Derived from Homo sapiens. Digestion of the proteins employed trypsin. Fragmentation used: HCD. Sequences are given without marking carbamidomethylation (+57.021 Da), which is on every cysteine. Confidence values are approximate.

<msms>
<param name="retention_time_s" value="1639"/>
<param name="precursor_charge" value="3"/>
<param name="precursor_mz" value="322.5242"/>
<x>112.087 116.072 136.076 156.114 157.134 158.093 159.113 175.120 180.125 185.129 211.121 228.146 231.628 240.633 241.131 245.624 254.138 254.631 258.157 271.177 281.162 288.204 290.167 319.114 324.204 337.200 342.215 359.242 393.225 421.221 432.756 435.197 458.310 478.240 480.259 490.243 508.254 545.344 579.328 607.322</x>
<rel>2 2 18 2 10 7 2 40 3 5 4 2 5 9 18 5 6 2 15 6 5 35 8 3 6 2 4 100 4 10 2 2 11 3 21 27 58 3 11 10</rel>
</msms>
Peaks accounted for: 175.120 y1, 288.204 y2, 359.242 y3, 180.125 y3(2+), 458.310 y4, 545.344 y5, 432.756 y7(2+), 258.157 b2, 421.221 b3, 508.254 b4, 254.631 b4(2+), 607.322 b5, 158.093 y1-17, 271.177 y2-17, 342.215 y3-17, 241.131 b2-17, 490.243 b4-18, 245.624 b4-18(2+), 393.225 a3, 480.259 a4, 579.328 a5, 157.134 int AL-28, 185.129 int AL, 112.087 immonium R-17, 136.076 immonium Y
Likeliest peptide: TRYSVALR
ID confidence: confident
Elemental formula: C42H72N14O12; Theoretical neutral mass: 964.5454 Da; Intensity explained: 88%; Protein: SH3 domain-binding protein 5-like (SH3BP5L, Q7L8J4); Order not shown by the fragments: none